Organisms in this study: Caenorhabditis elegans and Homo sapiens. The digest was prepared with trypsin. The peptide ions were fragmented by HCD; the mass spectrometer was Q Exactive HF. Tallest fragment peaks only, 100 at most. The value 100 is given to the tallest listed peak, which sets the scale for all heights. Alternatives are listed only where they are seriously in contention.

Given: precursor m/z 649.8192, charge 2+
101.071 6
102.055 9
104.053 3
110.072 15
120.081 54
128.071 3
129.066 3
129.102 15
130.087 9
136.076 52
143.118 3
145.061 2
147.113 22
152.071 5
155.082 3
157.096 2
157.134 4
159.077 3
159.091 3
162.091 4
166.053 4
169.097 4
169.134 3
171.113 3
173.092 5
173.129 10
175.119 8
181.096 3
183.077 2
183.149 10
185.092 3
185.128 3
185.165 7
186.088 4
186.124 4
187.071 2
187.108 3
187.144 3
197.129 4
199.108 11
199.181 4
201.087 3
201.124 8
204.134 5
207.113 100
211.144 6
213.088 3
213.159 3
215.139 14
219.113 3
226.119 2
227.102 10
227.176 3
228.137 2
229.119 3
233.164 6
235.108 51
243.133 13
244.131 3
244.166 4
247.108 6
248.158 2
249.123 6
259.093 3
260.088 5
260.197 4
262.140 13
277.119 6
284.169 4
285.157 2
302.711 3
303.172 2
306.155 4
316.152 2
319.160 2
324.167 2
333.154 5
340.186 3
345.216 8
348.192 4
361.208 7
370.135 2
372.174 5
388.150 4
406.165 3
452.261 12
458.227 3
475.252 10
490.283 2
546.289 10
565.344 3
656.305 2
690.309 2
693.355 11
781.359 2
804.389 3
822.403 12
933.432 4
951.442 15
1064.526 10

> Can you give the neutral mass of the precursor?
Subtract 1.00728 from the m/z and multiply the result by 2: 1297.624 Da.

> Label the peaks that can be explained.
- 147.11: y1 +K
- 262.14: y2 +D
- 361.21: y3 +V
- 475.25: y4 +N
- 546.29: y5 +A
- 693.36: y6 +F
- 822.40: y7 +E
- 951.44: y8 +E
- 1064.53: y9 +L
- 235.11: b2 +SF
- 348.19: b3 +L
- 129.10: y1-18
- 130.09: y1-17
- 244.13: y2-18
- 458.23: y4-17
- 804.39: y7-18
- 933.43: y8-18
- 207.11: a2
- 186.09: int(AN)
- 215.14: int(LE-28)
- 219.11: int(FA)
- 243.13: int(LE)
- 249.12: int(EF-28)
- 259.09: int(EE)
- 277.12: int(EF)
- 285.16: int(ANV)
- 333.15: int(FAN)
- 372.17: int(LEE)
- 102.06: E immonium
- 120.08: F immonium

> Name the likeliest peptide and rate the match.
  SFLEEFANVDK (99%)

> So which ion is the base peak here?
That peak, m/z 207.113, is a2: the first 2 residues (SF), charge 1+, minus CO.

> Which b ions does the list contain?
b2 and b3.

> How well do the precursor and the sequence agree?
m/z (calc) = 649.8168; error = +3.7 ppm.

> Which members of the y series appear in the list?
y1, y2, y3, y4, y5, y6, y7, y8 and y9.